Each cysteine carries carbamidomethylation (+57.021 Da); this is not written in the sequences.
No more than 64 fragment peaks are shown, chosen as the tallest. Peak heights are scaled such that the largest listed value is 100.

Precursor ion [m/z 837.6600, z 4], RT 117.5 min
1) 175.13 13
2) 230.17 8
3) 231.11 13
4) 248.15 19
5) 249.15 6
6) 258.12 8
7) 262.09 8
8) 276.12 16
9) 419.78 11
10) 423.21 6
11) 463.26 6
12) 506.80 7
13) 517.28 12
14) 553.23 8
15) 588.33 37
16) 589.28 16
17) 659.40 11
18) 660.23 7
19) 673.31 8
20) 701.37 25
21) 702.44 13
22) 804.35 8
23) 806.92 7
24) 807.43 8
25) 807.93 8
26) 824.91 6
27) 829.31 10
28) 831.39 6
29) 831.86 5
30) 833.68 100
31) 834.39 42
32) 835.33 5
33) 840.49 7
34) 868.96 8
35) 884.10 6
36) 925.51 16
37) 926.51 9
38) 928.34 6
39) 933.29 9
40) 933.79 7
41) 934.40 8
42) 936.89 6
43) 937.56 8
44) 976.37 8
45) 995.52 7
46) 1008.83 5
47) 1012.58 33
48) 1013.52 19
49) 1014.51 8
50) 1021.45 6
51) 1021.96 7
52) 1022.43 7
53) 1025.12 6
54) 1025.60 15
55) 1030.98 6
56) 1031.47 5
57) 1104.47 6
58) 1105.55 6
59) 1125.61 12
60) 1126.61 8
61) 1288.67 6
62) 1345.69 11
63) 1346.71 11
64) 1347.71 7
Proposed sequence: QFFKNWRDPDQTDGPGLGYLSSHIANVER
P(correct): 99%
Chemical formula: C149H219N43O46 | Error: -0.3 ppm | Backbone bonds with an ion: 14 of 28 | Source protein: Gelsolin (Gsn, P13020) | Organism: Mus musculus | Neutral mass: 3346.611 Da
Fragment ions:
175.13  y1
517.28  y4
588.33  y5
701.37  y6
419.78  y7++
925.51  y8
463.26  y8++
1012.58  y9
506.80  y9++
1125.61  y10
1288.67  y11
1345.69  y12
673.31  y12++
806.92  y15++
933.29  y25+++
276.12  b2
423.21  b3
1030.98  b18++
995.52  y9-NH3
884.10  y17-H2O++
258.12  b2-H2O
834.39  b6-NH3
1021.45  b18-H2O++
248.15  a2
589.28  y5 iso1
702.44  y6 iso1
835.33  b6-NH3 iso1
926.51  y8 iso1
1013.52  y9 iso1
1126.61  y10 iso1
1346.71  y12 iso1

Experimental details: The sample under study is from Mus musculus. The proteins were cleaved with trypsin. Expect fragment mass errors of up to 0.5 m/z.